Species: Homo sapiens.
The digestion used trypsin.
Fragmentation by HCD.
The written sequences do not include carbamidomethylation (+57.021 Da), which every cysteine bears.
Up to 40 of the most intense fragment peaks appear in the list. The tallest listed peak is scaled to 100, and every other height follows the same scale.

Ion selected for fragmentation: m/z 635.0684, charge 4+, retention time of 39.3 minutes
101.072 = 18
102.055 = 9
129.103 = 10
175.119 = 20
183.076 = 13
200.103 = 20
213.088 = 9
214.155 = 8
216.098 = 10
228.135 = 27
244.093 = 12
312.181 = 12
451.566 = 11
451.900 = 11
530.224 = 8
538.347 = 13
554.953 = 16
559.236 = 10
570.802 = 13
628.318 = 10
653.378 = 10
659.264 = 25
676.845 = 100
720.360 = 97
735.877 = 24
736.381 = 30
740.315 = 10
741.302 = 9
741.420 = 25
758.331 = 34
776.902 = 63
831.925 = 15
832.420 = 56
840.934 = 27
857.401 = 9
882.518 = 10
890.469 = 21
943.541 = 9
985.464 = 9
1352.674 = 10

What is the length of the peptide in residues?
22 residues long.

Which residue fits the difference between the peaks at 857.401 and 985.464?
They sit 128.063 apart, and that matches glutamine (Q) (residue mass 128.059).

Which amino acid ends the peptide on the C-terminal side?
It is arginine (R).

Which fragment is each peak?
175.119 (y1 +R), 312.181 (y2 +H), 538.347 (y4 +LI), 653.378 (y5 +D), 882.518 (y7 +TK), 570.802 (y9²⁺ +EE), 628.318 (y10²⁺ +D), 1352.674 (y11 +P), 676.845 (y11²⁺), 451.566 (y11³⁺), 720.360 (y12²⁺ +S), 776.902 (y13²⁺ +L), 840.934 (y14²⁺ +Q), 890.469 (y15²⁺ +V), 200.103 (b2 +AQ), 530.224 (b5 +SNE), 659.264 (b6 +E), 758.331 (b7 +V), 857.401 (b8 +V), 985.464 (b9 +Q), 831.925 (y14-H2O²⁺), 832.420 (y14-NH3²⁺), 183.076 (b2-NH3), 741.302 (b7-NH3), 213.088 (int(PD)), 216.098 (int(QS)), 228.135 (int(VQ)), 244.093 (int(NE)), 101.072 (immonium Q), 102.055 (immonium E), 451.900 (y11³⁺ isotope)

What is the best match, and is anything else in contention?
  AQSNEEVVQLSPDEETKDLIHR | very high

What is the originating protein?
2-5A-dependent ribonuclease (RNASEL, Q05823), residues 544 to 565.

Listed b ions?
b2, b5, b6, b7, b8 and b9.